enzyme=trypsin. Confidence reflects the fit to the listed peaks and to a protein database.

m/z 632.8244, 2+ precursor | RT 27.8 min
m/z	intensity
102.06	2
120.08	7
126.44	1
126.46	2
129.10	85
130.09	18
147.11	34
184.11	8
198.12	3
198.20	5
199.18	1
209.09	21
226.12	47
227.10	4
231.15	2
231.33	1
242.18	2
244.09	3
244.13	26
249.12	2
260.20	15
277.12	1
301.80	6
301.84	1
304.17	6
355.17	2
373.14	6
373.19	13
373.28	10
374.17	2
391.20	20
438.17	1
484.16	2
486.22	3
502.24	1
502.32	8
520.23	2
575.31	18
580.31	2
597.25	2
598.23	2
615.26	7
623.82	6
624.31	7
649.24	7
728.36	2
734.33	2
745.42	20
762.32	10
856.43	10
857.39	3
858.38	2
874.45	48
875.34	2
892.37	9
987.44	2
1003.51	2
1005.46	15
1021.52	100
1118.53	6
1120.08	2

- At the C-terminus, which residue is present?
  K, that is, lysine.

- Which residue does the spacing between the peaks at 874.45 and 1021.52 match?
  Observed 147.07, residue mass 147.07, matched to phenylalanine (F).

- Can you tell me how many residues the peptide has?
  Its length is 10 residues.

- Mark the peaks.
  imm(E) 102.06
imm(F) 120.08
y(1)-18 129.10
y(1)-17 130.09
y(1) 147.11
b(2)-18 226.12
b(2)-17 227.10
y(2)-18 242.18
int. EN 244.09
b(2) 244.13
int. FE-28 249.12
y(2) 260.20
int. FE 277.12
int. ENE 373.14
b(3)-18 373.19
y(3) 373.28
b(3)-17 374.17
b(3) 391.20
b(7)-17^2 438.17
int. NEEL 486.22
y(4) 502.32
y(9)^2 575.31
p-18^2 623.82
p-17^2 624.31
y(6) 745.42
y(7)-18 856.43
y(7) 874.45
b(7)-17 875.34
b(7) 892.37
b(8)-18 987.44
y(8)-18 1003.51
b(8) 1005.46
y(8) 1021.52
b(9) 1118.53

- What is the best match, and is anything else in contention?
  DKFENEELIK
Est. probability: 99%